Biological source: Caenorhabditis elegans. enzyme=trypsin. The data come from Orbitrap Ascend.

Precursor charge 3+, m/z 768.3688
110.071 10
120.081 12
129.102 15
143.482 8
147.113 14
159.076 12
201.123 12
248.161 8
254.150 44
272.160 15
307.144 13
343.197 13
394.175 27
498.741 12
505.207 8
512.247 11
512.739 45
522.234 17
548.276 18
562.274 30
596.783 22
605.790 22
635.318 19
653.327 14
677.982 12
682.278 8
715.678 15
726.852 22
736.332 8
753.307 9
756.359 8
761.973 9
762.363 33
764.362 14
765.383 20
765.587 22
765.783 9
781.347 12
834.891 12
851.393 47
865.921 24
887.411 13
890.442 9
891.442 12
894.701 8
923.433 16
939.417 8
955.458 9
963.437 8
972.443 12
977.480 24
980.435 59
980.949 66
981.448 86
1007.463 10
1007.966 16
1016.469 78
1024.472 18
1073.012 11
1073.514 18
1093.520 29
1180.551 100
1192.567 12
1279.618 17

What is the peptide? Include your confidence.
GTIAN(deam)DKGEHVSIESEIQSC(cam)K (very strong)

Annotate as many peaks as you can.
147.113 y1 | 307.144 y2 | 394.175 y3 | 522.234 y4 | 635.318 y5 | 764.362 y6 | 851.393 y7 | 980.435 y8 | 1093.520 y9 | 1180.551 y10 | 1279.618 y11 | 865.921 y15++ | 923.433 y16++ | 980.949 y17++ | 1016.469 y18++ | 677.982 y18+++ | 1073.012 y19++ | 715.678 y19+++ | 159.076 b2 | 272.160 b3 | 343.197 b4 | 887.411 b9 | 1024.472 b10 | 512.739 b10++ | 562.274 b11++ | 605.790 b12++ | 726.852 b14++ | 834.891 b16++ | 955.458 b18++ | 129.102 y1-H2O | 505.207 y4-NH3 | 972.443 y17-NH3++ | 254.150 b3-H2O | 1192.567 b12-H2O | 596.783 b12-H2O++ | 653.327 b13-H2O++ | 762.363 precursor-H2O+++ | 201.123 internal-SI | 110.071 H immonium | 981.448 y17++ 13C | 1073.514 y19++ 13C